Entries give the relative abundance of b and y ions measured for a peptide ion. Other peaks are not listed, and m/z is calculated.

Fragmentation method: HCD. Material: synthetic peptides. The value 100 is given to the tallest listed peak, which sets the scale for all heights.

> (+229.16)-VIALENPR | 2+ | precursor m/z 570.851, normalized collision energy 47
175.119 54 y1
272.172 60 y2
329.239 81 b1
386.215 34 y3
442.323 66 b2
513.360 100 b3
515.257 7 y4
626.444 41 b4
628.341 5 y5
699.378 14 y6
755.486 20 b5
812.462 19 y7
869.529 3 b6

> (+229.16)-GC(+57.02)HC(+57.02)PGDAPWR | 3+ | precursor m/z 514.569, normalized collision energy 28
175.119 6 y1
292.644 22 b3 2+
372.660 100 b4 2+
399.698 56 y7 2+
421.186 2 b5 2+
447.222 6 b2
449.697 5 b6 2+
458.251 9 y3
479.714 25 y8 2+
507.210 21 b7 2+
529.288 27 y4
542.729 7 b8 2+
584.281 45 b3
591.255 2 b9 2+
644.315 7 y5
684.295 1 b10 2+
701.337 13 y6
744.312 16 b4
798.389 93 y7
958.420 4 y8

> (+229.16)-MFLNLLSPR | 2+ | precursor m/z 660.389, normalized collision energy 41
175.119 21 y1
272.172 27 y2
359.204 12 y3
361.211 41 b1
472.288 8 y4
480.287 11 y8 2+
508.279 44 b2
585.372 8 y5
621.363 33 b3
699.415 11 y6
735.406 100 b4
812.499 12 y7
848.490 43 b5
959.567 20 y8
961.574 13 b6
1048.606 4 b7

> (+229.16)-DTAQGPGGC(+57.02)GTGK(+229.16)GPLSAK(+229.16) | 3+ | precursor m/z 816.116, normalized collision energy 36
345.197 61 b1
376.276 57 y1
446.245 39 b2
447.313 28 y2
517.282 56 b3
534.345 48 y3
579.884 19 y7 2+
608.395 30 y8 2+
645.341 88 b4
658.919 15 y9 2+
687.429 18 y10 2+
702.362 58 b5
744.482 42 y5
767.445 13 y11 2+
795.956 15 y12 2+
799.415 5 b6
801.503 71 y6
823.422 46 b13 2+
851.933 37 b14 2+
856.436 12 b7
872.993 71 y14 2+
900.459 5 b15 2+
901.503 100 y15 2+
913.458 16 b8
957.001 36 b16 2+
965.533 26 y16 2+
1000.517 25 b17 2+
1001.051 32 y17 2+
1036.036 18 b18 2+
1051.575 29 y18 2+
1073.488 11 b9
1158.761 6 y7
1215.782 15 y8
1231.557 12 b11
1288.579 8 b12
1373.852 6 y10
1645.837 10 b13

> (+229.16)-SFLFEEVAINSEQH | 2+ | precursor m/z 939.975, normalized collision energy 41
156.077 100 y1
284.135 5 y2
317.202 33 b1
413.178 2 y3
464.271 49 b2
500.210 4 y4
577.355 63 b3
614.253 3 y5
724.423 46 b4
798.374 2 y7
853.466 54 b5
982.508 87 b6
1081.577 24 b7
1152.614 22 b8
1265.698 2 b9
1379.741 1 b10

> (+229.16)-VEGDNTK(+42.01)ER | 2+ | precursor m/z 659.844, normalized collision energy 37
175.119 97 y1
329.239 50 b1
458.281 43 b2
515.303 12 b3
630.330 77 b4
689.358 100 y5
744.373 30 b5
845.420 33 b6
861.406 30 y7
990.449 41 y8
1015.526 23 b7
1144.568 38 b8

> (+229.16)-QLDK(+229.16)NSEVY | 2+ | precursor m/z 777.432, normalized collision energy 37
182.081 5 y1
358.229 44 b1
471.313 15 b2
472.302 16 b4 2+
529.324 17 b5 2+
572.840 28 b6 2+
586.340 62 b3
637.361 100 b7 2+
686.895 25 b8 2+
968.525 26 y6
1083.552 10 y7
1196.636 15 y8

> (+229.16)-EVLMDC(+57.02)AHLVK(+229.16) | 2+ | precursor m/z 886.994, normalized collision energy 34
359.213 53 b1
376.276 100 y1
458.281 46 b2
475.344 32 y2
571.365 33 b3
588.428 24 y3
593.283 8 b8 2+
702.406 13 b4
725.487 14 y4
796.524 5 y5
817.433 45 b5
956.555 14 y6
977.463 27 b6
1048.500 36 b7
1071.582 5 y7
1185.559 24 b8
1202.622 7 y8
1298.643 8 b9
1315.706 7 y9
1397.712 7 b10

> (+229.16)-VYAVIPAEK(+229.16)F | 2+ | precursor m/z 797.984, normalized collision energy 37
329.239 43 b1
492.302 33 b2
523.344 21 y2
563.339 66 b3
652.387 10 y3
662.407 80 b4
715.445 4 b9 2+
723.424 6 y4
775.492 40 b5
820.477 100 y5
933.561 19 y6
943.581 1 b7
1032.629 7 y7
1072.624 2 b8
1103.666 7 y8
1266.729 9 y9

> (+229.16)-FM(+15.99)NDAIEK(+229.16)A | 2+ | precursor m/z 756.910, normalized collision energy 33
377.239 49 b1
447.313 58 y2
524.274 10 b2
576.355 39 y3
638.317 6 b3
712.386 49 b8 2+
753.344 51 b4
760.477 100 y5
824.381 10 b5
875.504 12 y6
937.465 11 b6
989.547 16 y7
1066.508 14 b7
1136.582 11 y8

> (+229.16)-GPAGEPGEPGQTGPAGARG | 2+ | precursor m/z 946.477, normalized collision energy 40
232.140 4 y2
287.192 60 b1
303.178 4 y3
360.199 8 y4
384.244 8 b2
431.236 3 y5
436.223 5 y10 2+
455.282 32 b3
512.303 48 b4
528.289 16 y6
585.310 24 y7
641.346 84 b5
686.358 9 y8
738.398 8 b6
795.420 15 b7
814.417 5 y9
871.438 7 y10
924.462 59 b8
968.491 100 y11
1078.537 4 b10
1097.533 3 y12
1154.555 5 y13
1206.595 3 b11
1251.608 59 y14